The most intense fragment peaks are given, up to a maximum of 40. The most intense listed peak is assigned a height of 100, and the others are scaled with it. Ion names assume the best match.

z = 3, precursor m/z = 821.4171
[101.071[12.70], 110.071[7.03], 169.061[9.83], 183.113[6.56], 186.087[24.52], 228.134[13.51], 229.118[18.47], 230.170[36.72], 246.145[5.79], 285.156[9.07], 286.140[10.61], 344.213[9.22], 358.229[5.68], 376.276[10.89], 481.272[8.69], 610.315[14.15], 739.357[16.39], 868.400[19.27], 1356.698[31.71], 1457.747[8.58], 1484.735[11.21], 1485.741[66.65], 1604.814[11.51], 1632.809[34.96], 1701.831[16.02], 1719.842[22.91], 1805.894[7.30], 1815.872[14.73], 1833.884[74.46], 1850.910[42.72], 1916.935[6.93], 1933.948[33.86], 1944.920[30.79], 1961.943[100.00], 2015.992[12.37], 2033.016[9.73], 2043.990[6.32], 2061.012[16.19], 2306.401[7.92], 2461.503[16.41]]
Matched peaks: 101.071 = imm. Q; 110.071 = imm. H; 186.087 = int GQ; 228.134 = y2-H2O; 229.118 = y2-NH3; 230.170 = intact tag; 246.145 = y2; 285.156 = y3-H2O; 286.140 = y3-NH3; 344.213 = b1; 481.272 = b2; 610.315 = b3; 739.357 = b4; 868.400 = b5; 1356.698 = b7; 1457.747 = a8; 1485.741 = b8; 1604.814 = a9; 1632.809 = b9; 1701.831 = b10-H2O; 1719.842 = b10; 1805.894 = a11; 1815.872 = b11-H2O; 1833.884 = b11; 1933.948 = a12; 1944.920 = b12-NH3; 1961.943 = b12; 2033.016 = a13; 2043.990 = b13-NH3; 2061.012 = b13
Suggested sequence: (tmt)-NHEEEMK(tmt)EFSNQVVGQV
Match confidence: near certain, 99%
Elemental formula: C100[13C]8H170N26[15N]2O35S; Calculated mass: 2461.2313 Da; Precursor error: -0.7 ppm; Intensity explained: 84%; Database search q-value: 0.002; Protein: Keratin, type I cytoskeletal 13 (KRT13, P13646); Location: 242-258; Peptide ends: one end was not made by the enzyme

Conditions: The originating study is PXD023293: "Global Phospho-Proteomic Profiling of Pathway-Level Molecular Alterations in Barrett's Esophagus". Organism(s): Homo sapiens. Conditions of this sample: material: esophageal biopsy; multiplexed: Barrett's esophagus, paired adjacent normal and non-Barrett's control biopsies. Proteins were subjected to digestion with trypsin. The instrument was Q Exactive HF-X. Note that fragments of known charge are reported as if singly charged.